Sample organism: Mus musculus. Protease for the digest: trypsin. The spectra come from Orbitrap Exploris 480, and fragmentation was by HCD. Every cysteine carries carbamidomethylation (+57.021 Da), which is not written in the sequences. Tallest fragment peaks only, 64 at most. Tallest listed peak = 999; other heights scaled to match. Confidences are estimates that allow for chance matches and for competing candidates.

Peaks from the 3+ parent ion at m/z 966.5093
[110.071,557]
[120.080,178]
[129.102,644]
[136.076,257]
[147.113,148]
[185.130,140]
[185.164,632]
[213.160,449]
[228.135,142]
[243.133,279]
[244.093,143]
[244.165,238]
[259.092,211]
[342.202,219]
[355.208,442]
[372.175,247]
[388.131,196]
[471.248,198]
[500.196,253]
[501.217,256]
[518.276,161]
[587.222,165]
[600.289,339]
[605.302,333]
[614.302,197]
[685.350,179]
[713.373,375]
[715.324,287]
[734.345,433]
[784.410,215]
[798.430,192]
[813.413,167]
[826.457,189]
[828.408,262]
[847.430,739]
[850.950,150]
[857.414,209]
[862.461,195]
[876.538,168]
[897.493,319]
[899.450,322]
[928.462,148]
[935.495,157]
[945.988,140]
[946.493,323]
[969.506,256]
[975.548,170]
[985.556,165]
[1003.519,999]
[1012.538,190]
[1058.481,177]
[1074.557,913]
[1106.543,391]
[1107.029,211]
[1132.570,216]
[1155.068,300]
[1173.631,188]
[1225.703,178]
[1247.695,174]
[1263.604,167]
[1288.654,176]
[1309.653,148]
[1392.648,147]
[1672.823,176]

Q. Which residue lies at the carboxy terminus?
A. The residue is lysine (K).

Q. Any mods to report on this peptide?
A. None.

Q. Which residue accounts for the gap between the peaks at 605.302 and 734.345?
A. Between the peaks lies a gap of 129.043, matching glutamate (E), for which the residue mass is 129.043.

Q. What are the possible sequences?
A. VLEEELLALKSPSAEDVAGVLESYHAK
Conf.: firm

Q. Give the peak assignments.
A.
- 110.07: imm H
- 129.10: y1-18
- 136.08: imm Y
- 147.11: y1
- 185.13: int LA
- 185.16: a2
- 213.16: b2
- 228.14: int VAG
- 243.13: int LE
- 259.09: int EE
- 342.20: b3
- 355.21: y3
- 372.18: int LEE
- 471.25: b4
- 500.20: int PSAED
- 501.22: int LEEE
- 518.28: y4
- 600.29: b5
- 605.30: y5
- 713.37: b6
- 734.35: y6
- 826.46: b7
- 828.41: y16-17(2+)
- 847.43: y7
- 897.49: b8
- 946.49: y8
- 1003.52: y9
- 1074.56: y10
- 1173.63: y11
- 1225.70: b11
- 1288.65: y12
- 1672.82: y16

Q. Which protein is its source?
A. 3-hydroxyisobutyryl-CoA hydrolase, mitochondrial (Hibch, Q8QZS1), residues 223 to 249.

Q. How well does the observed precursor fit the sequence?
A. Compared with the calculated m/z (966.5096), the error amounts to -0.3 ppm.

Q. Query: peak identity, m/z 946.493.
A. m/z 946.493: y8, the last 8 residues (VLESYHAK), charge 1+.

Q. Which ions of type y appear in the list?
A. y1, y3, y4, y5, y6, y7, y8, y9, y10, y11, y12 and y16.